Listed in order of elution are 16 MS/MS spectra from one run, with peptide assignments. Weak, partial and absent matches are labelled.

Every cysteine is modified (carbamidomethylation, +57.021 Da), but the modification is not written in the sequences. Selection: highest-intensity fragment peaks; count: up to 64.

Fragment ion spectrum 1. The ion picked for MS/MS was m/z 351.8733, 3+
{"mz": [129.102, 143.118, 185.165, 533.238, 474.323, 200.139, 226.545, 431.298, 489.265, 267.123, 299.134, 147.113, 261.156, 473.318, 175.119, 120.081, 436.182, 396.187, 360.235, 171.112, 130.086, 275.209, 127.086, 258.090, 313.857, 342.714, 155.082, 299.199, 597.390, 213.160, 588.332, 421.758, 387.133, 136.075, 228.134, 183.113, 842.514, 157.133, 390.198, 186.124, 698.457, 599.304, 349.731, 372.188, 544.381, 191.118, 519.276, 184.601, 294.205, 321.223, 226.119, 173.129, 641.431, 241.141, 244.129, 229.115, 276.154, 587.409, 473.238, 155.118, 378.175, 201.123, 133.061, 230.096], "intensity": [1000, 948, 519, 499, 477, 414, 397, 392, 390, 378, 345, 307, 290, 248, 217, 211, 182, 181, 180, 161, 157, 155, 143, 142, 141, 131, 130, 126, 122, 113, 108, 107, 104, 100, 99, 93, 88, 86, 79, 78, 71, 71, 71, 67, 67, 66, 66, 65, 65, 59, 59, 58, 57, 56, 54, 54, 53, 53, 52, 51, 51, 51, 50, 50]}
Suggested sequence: GGPGSGPIGVKK
Probability: 90%
PTMs: none; Monoisotopic mass: 1052.5978 Da; Matched intensity: 23%; Bond coverage: 8 of 11; Residues the ladder does not order: G4-S5, G9-V10
Identified fragments: y1-H2O+ 129.102; y1-NH3+ 130.086; y1+ 147.113; y2+ 275.209; y10+++ 313.857; y6++ 321.223; y7++ 349.731; y9++ 421.758; y4+ 431.298; y5+ 544.381; y6+ 641.431; y7+ 698.457; y9+ 842.514

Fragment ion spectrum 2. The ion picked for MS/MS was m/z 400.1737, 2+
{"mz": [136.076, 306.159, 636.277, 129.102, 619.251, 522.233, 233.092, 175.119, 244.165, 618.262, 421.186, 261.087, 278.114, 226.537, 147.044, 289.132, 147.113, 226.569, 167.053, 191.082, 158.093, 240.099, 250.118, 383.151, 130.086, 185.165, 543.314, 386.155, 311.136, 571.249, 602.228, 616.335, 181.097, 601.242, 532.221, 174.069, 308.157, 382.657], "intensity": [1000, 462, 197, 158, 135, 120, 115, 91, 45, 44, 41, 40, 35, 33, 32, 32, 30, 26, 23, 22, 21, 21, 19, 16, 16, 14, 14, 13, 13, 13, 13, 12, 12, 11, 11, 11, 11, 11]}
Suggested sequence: GFSSDMR
Probability: 90%
PTMs: none; Monoisotopic mass: 798.3330 Da; Matched intensity: 22%; Bond coverage: 3 of 6; Residues the ladder does not order: G1-S4
Identified fragments: y1-NH3+ 158.093; y1+ 175.119; y2-NH3+ 289.132; y2+ 306.159; y3+ 421.186

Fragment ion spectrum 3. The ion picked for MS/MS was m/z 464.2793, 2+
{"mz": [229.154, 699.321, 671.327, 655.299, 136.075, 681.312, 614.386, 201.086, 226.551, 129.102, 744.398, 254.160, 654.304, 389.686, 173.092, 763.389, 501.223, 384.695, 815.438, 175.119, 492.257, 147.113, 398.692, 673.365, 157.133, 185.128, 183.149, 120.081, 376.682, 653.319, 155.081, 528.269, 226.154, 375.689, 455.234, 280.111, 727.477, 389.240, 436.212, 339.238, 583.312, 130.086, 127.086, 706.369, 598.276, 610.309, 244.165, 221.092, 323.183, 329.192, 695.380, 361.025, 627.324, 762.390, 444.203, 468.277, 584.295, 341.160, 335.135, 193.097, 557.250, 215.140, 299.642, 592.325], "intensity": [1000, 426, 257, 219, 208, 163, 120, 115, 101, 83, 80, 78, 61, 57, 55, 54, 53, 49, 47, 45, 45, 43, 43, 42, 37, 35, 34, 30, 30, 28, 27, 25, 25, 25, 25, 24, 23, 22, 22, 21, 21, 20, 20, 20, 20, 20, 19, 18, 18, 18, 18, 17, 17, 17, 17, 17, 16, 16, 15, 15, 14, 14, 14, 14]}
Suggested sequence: AEIPKIEK
Probability: 45%
Identified fragments: y1-H2O+ 129.102; y1-NH3+ 130.086; y1+ 147.113; a2+ 173.092; b2+ 201.086; y3+ 389.240; y5+ 614.386; y6+ 727.477

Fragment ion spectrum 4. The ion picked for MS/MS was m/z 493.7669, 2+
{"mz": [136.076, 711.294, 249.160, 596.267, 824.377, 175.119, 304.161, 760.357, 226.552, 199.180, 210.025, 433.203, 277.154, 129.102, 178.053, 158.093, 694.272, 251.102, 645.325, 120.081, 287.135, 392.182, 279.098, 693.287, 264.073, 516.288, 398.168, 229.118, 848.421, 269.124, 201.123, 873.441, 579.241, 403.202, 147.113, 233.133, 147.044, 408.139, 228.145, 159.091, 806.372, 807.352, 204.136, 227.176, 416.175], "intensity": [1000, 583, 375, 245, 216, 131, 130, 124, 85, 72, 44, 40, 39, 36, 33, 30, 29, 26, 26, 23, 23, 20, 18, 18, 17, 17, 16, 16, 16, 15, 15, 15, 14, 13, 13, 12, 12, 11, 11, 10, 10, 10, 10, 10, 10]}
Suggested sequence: LIDEINNR
Probability: 90%
PTMs: none; Monoisotopic mass: 985.5193 Da; Matched intensity: 12%; Bond coverage: 6 of 7; Residues the ladder does not order: none
Identified fragments: y1-NH3+ 158.093; y1+ 175.119; a2+ 199.180; b2+ 227.176; y3+ 403.202; y4+ 516.288; y5+ 645.325; y6+ 760.357; y7+ 873.441

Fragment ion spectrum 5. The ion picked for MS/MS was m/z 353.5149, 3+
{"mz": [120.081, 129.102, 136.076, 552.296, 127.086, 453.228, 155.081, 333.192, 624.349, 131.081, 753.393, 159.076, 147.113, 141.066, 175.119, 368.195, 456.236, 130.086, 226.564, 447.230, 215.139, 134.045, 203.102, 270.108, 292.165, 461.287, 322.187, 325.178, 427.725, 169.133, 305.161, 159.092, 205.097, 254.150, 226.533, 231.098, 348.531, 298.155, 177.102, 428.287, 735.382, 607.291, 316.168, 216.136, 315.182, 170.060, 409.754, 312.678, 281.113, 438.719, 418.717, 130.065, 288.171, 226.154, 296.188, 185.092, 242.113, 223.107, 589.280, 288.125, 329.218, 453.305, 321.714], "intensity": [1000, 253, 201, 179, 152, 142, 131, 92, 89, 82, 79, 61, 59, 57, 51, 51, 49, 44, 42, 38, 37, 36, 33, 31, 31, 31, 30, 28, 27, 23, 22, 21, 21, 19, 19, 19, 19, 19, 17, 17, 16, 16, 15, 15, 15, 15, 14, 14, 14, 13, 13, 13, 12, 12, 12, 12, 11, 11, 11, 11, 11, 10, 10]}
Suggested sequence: FGTEYKWK
Probability: 99%
PTMs: none; Monoisotopic mass: 1057.5233 Da; Matched intensity: 67%; Bond coverage: 7 of 7; Residues the ladder does not order: none
Identified fragments: F immonium 120.081; y1-H2O+ 129.102; y1-NH3+ 130.086; internal GT-CO 131.081; Y immonium 136.076; internal GT-H2O 141.066; y1+ 147.113; internal GT 159.076; W immonium 159.092; a2+ 177.102; internal TE-CO 203.102; b2+ 205.097; internal TE 231.098; internal YK 292.165; y4++ 312.678; y2-H2O+ 315.182; y2-NH3+ 316.168; y2+ 333.192; y5-H2O++ 368.195; y6-H2O++ 418.717; y6++ 427.725; y7-H2O++ 447.230; y7++ 456.236; y3+ 461.287; internal EYKW 607.291; y4+ 624.349; y5-H2O+ 735.382; y5+ 753.393

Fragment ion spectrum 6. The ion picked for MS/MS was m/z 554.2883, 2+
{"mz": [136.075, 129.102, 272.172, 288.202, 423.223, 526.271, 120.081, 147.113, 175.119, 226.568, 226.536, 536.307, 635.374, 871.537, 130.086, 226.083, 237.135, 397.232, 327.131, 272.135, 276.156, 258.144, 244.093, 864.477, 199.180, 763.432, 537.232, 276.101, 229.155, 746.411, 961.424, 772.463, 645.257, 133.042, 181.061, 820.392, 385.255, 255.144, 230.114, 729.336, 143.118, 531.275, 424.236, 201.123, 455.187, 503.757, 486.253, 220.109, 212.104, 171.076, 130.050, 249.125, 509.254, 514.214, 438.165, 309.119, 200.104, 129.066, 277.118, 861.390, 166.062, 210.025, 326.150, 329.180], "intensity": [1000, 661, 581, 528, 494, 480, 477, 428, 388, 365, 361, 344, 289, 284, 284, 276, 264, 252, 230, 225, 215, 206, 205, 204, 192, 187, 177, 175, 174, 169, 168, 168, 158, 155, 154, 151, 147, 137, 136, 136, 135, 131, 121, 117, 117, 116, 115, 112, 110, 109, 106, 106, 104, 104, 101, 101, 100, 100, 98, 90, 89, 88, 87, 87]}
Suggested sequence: ENTQVLFEK
Probability: 99%
PTMs: none; Monoisotopic mass: 1106.5608 Da; Matched intensity: 35%; Bond coverage: 7 of 8; Residues the ladder does not order: E1-N2
Identified fragments: F immonium 120.081; y1-H2O+ 129.102; y1-NH3+ 130.086; y1+ 147.113; b2-H2O+ 226.083; b2+ 244.093; y2-H2O+ 258.144; y2+ 276.156; b3-H2O+ 327.131; internal TQV 329.180; y3+ 423.223; y7-NH3++ 424.236; b4-H2O+ 455.187; y4+ 536.307; y5+ 635.374; y6-NH3+ 746.411; y6+ 763.432; y7+ 864.477

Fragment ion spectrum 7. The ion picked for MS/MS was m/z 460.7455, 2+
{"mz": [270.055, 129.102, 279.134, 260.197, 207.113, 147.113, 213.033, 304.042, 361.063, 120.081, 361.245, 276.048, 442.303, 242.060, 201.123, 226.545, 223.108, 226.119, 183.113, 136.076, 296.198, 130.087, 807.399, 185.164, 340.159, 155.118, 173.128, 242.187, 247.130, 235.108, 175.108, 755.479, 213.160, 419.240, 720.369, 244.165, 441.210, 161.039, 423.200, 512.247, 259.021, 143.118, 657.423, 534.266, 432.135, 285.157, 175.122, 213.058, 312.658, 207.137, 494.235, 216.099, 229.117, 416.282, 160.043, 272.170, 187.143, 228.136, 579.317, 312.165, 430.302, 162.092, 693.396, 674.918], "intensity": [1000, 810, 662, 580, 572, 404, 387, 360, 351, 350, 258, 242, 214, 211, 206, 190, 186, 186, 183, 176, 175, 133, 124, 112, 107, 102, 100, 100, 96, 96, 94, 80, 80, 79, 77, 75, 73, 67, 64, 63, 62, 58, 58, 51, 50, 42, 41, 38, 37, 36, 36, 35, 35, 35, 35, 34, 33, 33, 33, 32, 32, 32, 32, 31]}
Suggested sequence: ISSVDFPR
Probability: 85%
PTMs: none; Monoisotopic mass: 919.4763 Da; Matched intensity: 12%; Bond coverage: 5 of 7; Residues the ladder does not order: S3-V4, P7-R8
Identified fragments: F immonium 120.081; a2+ 173.128; b2-H2O+ 183.113; b2+ 201.123; y2+ 272.170; y3+ 419.240; y4+ 534.266; y6+ 720.369; y7+ 807.399

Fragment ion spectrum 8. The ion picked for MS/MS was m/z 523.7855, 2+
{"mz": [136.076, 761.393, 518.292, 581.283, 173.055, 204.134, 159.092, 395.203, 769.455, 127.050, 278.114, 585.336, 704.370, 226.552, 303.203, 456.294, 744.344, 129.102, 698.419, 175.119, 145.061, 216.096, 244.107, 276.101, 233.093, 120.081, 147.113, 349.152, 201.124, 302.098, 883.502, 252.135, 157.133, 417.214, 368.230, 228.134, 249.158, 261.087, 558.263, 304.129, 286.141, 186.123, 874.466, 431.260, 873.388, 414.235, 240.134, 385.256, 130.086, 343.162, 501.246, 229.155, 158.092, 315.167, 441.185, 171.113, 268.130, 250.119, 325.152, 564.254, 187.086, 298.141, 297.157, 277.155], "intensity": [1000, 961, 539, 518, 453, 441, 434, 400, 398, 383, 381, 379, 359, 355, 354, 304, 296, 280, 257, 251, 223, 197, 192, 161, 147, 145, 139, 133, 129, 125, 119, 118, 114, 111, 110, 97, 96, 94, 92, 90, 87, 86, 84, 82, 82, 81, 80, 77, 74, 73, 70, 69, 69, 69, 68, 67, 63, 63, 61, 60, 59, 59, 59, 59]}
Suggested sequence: YNALEAPIR
Probability: 99%
PTMs: none; Monoisotopic mass: 1045.5556 Da; Matched intensity: 28%; Bond coverage: 7 of 8; Residues the ladder does not order: P7-I8
Identified fragments: Y immonium 136.076; y1-NH3+ 158.092; y1+ 175.119; a2+ 250.119; b2-NH3+ 261.087; b2+ 278.114; internal EAP 298.141; b3+ 349.152; y3-NH3+ 368.230; y3+ 385.256; y4+ 456.294; y5+ 585.336; y6+ 698.419; y7+ 769.455; y8+ 883.502

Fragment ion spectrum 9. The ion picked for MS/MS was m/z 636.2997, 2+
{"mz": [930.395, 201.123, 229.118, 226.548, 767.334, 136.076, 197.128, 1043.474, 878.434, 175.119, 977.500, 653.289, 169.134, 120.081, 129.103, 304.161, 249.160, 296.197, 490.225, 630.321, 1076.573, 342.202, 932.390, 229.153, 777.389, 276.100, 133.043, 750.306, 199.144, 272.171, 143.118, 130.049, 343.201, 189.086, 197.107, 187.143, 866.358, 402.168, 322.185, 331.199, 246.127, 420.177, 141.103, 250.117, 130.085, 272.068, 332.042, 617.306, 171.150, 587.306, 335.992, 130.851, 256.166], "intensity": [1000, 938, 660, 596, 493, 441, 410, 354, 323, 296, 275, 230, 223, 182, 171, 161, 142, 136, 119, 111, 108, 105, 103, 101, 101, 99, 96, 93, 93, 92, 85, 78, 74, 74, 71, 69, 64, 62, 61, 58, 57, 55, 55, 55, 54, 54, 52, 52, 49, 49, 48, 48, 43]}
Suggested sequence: DIIYNYGEER
Probability: 99%
PTMs: none; Monoisotopic mass: 1270.5830 Da; Matched intensity: 51%; Bond coverage: 7 of 9; Residues the ladder does not order: D1-I2, G7-E8
Identified fragments: Y immonium 136.076; y1+ 175.119; a2+ 201.123; b2+ 229.118; y2+ 304.161; b3+ 342.202; y4+ 490.225; y5+ 653.289; y6-NH3+ 750.306; y6+ 767.334; y7+ 930.395; y8+ 1043.474

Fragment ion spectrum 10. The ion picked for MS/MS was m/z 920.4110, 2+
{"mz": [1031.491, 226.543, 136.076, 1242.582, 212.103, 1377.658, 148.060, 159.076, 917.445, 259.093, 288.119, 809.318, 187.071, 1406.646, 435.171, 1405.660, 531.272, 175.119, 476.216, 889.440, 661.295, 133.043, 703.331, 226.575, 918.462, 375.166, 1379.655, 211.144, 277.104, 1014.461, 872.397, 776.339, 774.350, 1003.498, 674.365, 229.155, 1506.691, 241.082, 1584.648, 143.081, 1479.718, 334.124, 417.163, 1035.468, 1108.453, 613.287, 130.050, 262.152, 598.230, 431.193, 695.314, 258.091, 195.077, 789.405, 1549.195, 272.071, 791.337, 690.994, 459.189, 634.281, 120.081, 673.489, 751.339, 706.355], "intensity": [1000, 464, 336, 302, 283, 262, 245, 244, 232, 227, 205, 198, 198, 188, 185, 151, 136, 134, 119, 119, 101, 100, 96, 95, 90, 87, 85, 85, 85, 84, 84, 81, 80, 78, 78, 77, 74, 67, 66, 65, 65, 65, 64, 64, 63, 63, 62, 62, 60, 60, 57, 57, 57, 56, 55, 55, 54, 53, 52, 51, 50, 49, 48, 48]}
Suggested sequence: AAIDFRNENPNYTGEE
Probability: 99%
PTMs: none; Monoisotopic mass: 1838.8071 Da; Matched intensity: 64%; Bond coverage: 10 of 15; Residues the ladder does not order: D4-R6, N7-E8, P10-N11
Identified fragments: F immonium 120.081; y1-H2O+ 130.050; Y immonium 136.076; b2+ 143.081; y1+ 148.060; internal TG 159.076; internal GE 187.071; internal NP 212.103; y2-H2O+ 259.093; y2+ 277.104; internal TGE 288.119; y3+ 334.124; internal PNY 375.166; y4-H2O+ 417.163; y4+ 435.171; internal PNYT 476.216; y5+ 598.230; b11-NH3++ 613.287; b6+ 674.365; b12++ 703.331; y7+ 809.318; b8+ 917.445; a9+ 1003.498; b9-NH3+ 1014.461; b9+ 1031.491; b11+ 1242.582; a12+ 1377.658; b12+ 1405.660; b13+ 1506.691; y13+ 1584.648

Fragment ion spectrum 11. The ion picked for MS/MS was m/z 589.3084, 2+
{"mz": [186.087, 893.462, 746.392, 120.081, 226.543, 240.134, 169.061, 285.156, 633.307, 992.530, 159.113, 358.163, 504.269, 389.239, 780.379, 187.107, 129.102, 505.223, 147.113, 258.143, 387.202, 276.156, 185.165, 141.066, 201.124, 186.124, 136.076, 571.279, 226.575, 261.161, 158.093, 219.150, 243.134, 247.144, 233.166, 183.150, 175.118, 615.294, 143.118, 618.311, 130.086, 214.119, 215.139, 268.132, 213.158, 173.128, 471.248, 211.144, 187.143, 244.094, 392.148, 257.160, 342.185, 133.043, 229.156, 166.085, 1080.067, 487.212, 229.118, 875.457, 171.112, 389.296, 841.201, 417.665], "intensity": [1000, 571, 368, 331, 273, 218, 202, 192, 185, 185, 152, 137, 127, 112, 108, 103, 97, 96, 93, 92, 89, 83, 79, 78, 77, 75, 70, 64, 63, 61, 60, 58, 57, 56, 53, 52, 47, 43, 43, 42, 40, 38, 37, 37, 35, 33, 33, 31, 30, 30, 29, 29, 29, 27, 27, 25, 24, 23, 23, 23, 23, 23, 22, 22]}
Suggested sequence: ANVFLEDLEK
Probability: 99%
PTMs: none; Monoisotopic mass: 1176.6027 Da; Matched intensity: 69%; Bond coverage: 8 of 9; Residues the ladder does not order: A1-N2
Identified fragments: F immonium 120.081; y1-H2O+ 129.102; y1-NH3+ 130.086; y1+ 147.113; a2+ 158.093; b2-NH3+ 169.061; b2+ 186.087; internal NV-CO 186.124; internal DL-CO 201.124; internal NV 214.119; internal LE-CO 215.139; internal VF-CO 219.150; internal DL 229.118; internal FL-CO 233.166; internal LE 243.134; internal VF 247.144; a3+ 257.160; y2-H2O+ 258.143; internal FL 261.161; b3-NH3+ 268.132; y2+ 276.156; b3+ 285.156; internal LED 358.163; y3+ 389.239; internal LEDL 471.248; y4+ 504.269; y5-H2O+ 615.294; y5+ 633.307; y6+ 746.392; y7-H2O+ 875.457; y7+ 893.462; y8+ 992.530

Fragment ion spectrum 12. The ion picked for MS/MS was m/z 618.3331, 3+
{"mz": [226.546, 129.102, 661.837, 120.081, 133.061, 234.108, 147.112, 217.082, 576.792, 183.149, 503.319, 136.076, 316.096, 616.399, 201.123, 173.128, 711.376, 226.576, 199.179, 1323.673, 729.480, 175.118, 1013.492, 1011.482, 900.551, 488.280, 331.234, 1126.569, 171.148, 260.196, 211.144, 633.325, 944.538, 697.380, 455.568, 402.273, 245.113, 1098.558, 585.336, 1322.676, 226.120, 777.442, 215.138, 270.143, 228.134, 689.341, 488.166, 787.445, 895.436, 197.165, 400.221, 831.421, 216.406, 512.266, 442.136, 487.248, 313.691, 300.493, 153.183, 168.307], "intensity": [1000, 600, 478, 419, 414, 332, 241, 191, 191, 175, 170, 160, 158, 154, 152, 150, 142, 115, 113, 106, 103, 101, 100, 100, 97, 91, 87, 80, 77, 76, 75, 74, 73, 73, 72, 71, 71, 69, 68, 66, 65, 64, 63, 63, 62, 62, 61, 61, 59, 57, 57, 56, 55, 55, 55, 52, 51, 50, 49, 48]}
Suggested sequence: KVLLDAHMDEIGVVVTN
Probability: 90%
PTMs: none; Monoisotopic mass: 1851.9764 Da; Matched intensity: 26%; Bond coverage: 7 of 16; Residues the ladder does not order: K1-D9
Identified fragments: y1+ 133.061; b2-NH3+ 211.144; y2-NH3+ 217.082; y2+ 234.108; b9++ 512.266; b10++ 576.792; b11++ 633.325; b12++ 661.837; b13++ 711.376; b12+ 1322.676; b12+ 13C 1323.673

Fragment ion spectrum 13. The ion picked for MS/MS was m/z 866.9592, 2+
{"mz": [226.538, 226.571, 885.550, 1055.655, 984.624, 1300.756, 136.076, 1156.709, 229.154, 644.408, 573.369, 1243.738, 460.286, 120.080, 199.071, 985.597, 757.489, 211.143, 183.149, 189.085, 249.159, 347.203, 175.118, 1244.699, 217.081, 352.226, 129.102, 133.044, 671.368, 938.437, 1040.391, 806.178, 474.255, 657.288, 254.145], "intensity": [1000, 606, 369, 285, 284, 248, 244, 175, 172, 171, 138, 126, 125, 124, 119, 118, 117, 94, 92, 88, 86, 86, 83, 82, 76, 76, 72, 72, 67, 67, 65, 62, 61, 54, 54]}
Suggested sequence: DTDTGSTAVQIALLTAR
Probability: 99%
PTMs: none; Monoisotopic mass: 1731.9003 Da; Matched intensity: 43%; Bond coverage: 13 of 16; Residues the ladder does not order: D1-T2, D3-T4, T15-A16
Identified fragments: y1+ 175.118; a2+ 189.085; b2-H2O+ 199.071; b2+ 217.081; y3+ 347.203; y4+ 460.286; y5+ 573.369; y6+ 644.408; y7+ 757.489; y8+ 885.550; y9+ 984.624; y10+ 1055.655; y11+ 1156.709; y12+ 1243.738; y13+ 1300.756

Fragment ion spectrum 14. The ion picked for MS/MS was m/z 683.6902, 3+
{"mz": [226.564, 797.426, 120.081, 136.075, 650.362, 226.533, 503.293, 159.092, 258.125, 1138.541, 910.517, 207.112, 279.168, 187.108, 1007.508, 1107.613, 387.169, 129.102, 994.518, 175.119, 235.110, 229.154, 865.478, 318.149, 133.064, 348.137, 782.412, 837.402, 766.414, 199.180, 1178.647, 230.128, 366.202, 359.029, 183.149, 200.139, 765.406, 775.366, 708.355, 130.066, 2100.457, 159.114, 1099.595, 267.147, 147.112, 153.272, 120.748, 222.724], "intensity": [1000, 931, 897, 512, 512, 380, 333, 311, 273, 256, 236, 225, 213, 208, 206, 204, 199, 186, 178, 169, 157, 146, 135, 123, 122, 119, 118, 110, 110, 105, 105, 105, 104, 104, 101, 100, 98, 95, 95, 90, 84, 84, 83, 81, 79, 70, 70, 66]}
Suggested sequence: YSITKDEIGMIFFTQVR picked at isotope +1
Probability: 99%
PTMs: none; Monoisotopic mass: 2047.0448 Da; Matched intensity: 41%; Bond coverage: 8 of 16; Residues the ladder does not order: Y1-D6, I8-G9, T14-V16
Identified fragments: F immonium 120.081; Y immonium 136.075; y1+ 175.119; y4+ 503.293; y5+ 650.362; b6+ 708.355; y6+ 797.426; b7+ 837.402; y7+ 910.517; b9+ 1007.508; b10+ 1138.541

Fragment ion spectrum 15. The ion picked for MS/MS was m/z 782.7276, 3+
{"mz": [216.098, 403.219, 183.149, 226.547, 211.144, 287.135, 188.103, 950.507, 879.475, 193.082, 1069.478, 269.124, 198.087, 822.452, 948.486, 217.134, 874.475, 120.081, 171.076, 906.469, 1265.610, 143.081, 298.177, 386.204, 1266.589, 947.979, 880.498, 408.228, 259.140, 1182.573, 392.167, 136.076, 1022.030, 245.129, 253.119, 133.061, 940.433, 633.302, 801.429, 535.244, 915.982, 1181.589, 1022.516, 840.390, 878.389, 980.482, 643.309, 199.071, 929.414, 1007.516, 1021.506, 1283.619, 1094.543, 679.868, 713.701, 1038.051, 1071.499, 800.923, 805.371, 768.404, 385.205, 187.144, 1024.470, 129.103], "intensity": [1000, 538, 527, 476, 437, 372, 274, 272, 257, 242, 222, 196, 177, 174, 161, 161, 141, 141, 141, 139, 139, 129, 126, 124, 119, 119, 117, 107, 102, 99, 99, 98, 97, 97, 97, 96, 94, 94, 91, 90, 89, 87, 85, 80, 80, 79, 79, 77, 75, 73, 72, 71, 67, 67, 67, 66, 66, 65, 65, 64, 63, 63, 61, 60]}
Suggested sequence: LQGHPMFEEITIAGPGFINFK
Probability: 90%
PTMs: none; Monoisotopic mass: 2345.1878 Da; Matched intensity: 26%; Bond coverage: 9 of 20; Residues the ladder does not order: L1-F7, P15-I18, N19-K21
Identified fragments: F immonium 120.081; y1-H2O+ 129.103; y7-NH3++ 403.219; y3+ 408.228; b9++ 535.244; b11-H2O++ 633.302; y14++ 768.404; y7+ 822.452; y8+ 879.475; b8+ 940.433; y9+ 950.507; b9+ 1069.478; b10+ 1182.573; b11-H2O+ 1265.610; b11-NH3+ 1266.589; b11+ 1283.619

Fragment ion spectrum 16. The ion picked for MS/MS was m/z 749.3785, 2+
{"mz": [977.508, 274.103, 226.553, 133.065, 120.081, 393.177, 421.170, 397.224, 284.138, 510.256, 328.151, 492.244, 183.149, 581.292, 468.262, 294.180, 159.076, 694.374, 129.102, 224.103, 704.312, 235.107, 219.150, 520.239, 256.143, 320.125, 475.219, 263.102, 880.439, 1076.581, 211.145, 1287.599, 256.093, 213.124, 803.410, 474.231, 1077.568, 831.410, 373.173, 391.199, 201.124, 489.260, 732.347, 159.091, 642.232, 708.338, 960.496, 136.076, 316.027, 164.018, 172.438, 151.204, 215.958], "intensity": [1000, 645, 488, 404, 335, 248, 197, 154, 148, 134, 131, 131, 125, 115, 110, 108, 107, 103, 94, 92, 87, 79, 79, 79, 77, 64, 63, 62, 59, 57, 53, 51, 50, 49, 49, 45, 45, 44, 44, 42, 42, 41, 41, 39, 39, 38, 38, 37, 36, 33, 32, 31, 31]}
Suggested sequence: TGDFVPWLASEFK picked at isotope +1
Probability: 99%
PTMs: none; Monoisotopic mass: 1495.7347 Da; Matched intensity: 64%; Bond coverage: 8 of 12; Residues the ladder does not order: T1-G2, P6-W7, S10-E11, F12-K13
Identified fragments: F immonium 120.081; y1-H2O+ 129.102; b2+ 159.076; W immonium 159.091; internal DF-CO 235.107; b3-H2O+ 256.093; internal PW-CO 256.143; internal DF 263.102; b3+ 274.103; internal PW 284.138; y2+ 294.180; internal GDF 320.125; a4+ 393.177; internal PWL 397.224; b4+ 421.170; internal PWLA 468.262; y8++ 489.260; y4-H2O+ 492.244; y4+ 510.256; b5+ 520.239; y5+ 581.292; y6+ 694.374; y8+ 977.508; y9+ 1076.581

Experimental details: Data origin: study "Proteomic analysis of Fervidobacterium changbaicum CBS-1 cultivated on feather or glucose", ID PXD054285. Sample: Fervidobacterium changbaicum. Experimental condition: strain: CBS-1; genome: CP026721. Proteolysis was carried out with trypsin. Note that the instrument was Orbitrap Exploris 480.